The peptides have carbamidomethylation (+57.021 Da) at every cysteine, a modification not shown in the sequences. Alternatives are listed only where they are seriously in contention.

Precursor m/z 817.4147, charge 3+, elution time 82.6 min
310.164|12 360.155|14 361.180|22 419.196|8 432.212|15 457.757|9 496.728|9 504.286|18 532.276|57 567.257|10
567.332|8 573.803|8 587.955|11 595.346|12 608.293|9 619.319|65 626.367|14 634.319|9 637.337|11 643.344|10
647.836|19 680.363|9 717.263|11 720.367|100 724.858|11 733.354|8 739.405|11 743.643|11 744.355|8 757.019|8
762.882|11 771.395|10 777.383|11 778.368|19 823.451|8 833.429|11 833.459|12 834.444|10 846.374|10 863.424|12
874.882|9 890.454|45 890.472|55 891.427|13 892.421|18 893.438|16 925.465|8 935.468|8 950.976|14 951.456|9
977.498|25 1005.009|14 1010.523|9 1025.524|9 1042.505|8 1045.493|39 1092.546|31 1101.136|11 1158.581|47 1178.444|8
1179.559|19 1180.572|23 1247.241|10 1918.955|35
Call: LVDGFPDFPGIISDSGLTPAEFR
Reliability: 99%
Modifications: none
Calculated mass: 2449.2165 Da
Mass error: +2.3 ppm
Intensity explained: 51%
Cleavages seen: 11 of 22
Protein: SusC-like TonB-dependent receptor (Fjoh_4671, A5FAV4)
Location: 904-926
Species: Flavobacterium johnsoniae
Peak annotations:
- y5++, 310.164
- FPD internal, 360.155
- b5, 532.276
- y5, 619.319
- y6, 720.367
- b7, 744.355
- y15-H2O++, 771.395
- y7, 833.459
- a8, 863.424
- y8, 890.472
- b8, 891.427
- y18-H2O++, 950.976
- y18-NH3++, 951.456
- y9, 977.498
- b10, 1045.493
- b11, 1158.581
- y11, 1179.559
- y11 13C, 1180.572
- y18, 1918.955

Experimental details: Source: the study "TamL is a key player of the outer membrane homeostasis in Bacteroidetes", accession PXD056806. Sample: Flavobacterium johnsoniae. The study asks what the TamA-like lipoprotein TamL does in the Bacteroidota Flavobacterium johnsoniae, using an IPTG-controlled TamL depletion strain. Cells were grown with IPTG (TamL expressed) or without it (TamL depleted), and outer membrane fractions and outer membrane vesicles were compared by label-free proteomics, with lipidomics and pull-downs as further analyses. Recorded for this sample: medium: CYE medium. Digest: trypsin. Source instrument: timsTOF Pro.